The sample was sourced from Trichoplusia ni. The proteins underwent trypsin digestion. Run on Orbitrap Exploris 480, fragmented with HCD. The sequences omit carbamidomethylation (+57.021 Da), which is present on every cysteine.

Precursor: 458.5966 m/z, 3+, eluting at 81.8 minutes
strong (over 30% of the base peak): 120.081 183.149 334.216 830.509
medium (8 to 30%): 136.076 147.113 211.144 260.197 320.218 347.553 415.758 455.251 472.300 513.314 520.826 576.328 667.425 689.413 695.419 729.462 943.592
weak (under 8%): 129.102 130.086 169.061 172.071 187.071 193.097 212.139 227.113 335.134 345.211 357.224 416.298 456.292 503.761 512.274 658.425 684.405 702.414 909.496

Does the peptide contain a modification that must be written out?
Nope.

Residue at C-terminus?
Lysine (K)

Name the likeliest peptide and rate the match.
EGFPITALREIK [0.98]

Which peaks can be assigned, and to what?
imm. F at 120.081; y7 at 830.509; int PI-CO at 183.149; y9^2 at 520.826; y9^3 at 347.553; y7^2 at 415.758; y8^2 at 472.300; int PI at 211.144; y8 at 943.592; y1 at 147.113; y6 at 729.462; y2 at 260.197; y1-NH3 at 130.086; b2-H2O at 169.061; y1-H2O at 129.102; b2 at 187.071; y5 at 658.425